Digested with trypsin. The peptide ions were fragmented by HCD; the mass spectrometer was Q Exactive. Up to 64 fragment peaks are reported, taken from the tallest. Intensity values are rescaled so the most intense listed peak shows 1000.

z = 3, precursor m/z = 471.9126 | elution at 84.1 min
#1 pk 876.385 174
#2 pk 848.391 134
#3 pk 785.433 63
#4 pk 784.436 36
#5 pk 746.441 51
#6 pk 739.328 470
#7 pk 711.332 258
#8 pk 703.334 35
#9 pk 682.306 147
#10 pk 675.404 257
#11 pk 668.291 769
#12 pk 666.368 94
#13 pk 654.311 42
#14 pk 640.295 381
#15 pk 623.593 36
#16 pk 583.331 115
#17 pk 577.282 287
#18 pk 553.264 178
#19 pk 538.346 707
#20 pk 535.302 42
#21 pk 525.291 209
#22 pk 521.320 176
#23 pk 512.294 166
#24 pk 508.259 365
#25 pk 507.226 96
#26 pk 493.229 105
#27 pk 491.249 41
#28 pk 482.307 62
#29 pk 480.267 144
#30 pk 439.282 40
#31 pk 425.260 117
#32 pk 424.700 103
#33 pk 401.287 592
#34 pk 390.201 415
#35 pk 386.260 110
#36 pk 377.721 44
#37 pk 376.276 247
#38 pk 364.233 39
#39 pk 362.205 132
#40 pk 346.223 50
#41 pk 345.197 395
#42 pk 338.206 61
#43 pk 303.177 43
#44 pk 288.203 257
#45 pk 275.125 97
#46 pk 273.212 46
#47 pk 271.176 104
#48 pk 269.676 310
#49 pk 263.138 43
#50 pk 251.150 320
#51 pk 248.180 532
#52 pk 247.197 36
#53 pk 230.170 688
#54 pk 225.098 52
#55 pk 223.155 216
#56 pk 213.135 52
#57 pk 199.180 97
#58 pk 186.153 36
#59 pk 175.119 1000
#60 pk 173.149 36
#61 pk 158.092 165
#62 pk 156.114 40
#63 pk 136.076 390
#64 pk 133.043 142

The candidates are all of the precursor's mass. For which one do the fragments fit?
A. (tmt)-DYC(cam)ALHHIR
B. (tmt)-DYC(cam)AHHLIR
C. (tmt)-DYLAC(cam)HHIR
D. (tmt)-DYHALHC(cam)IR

Answer: B

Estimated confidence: 99%
Identified fragments:
| m/z | ion |
|---|---|
| 133.043 | immonium C(cam) |
| 136.076 | immonium Y |
| 158.092 | y1-NH3 |
| 175.119 | y1 |
| 223.155 | internal-HL-CO |
| 230.170 | whole tag |
| 251.150 | internal-HL |
| 269.676 | y4++ |
| 271.176 | y2-NH3 |
| 275.125 | internal-HH |
| 288.203 | y2 |
| 338.206 | y5++ |
| 345.197 | b1 |
| 364.233 | internal-HLI |
| 401.287 | y3 |
| 480.267 | a2 |
| 507.226 | b6++ |
| 508.259 | b2 |
| 521.320 | y4-NH3 |
| 538.346 | y4 |
| 640.295 | a3 |
| 668.291 | b3 |
| 675.404 | y5 |
| 711.332 | a4 |
| 739.328 | b4 |
| 746.441 | y6 |
| 848.391 | a5 |
| 876.385 | b5 |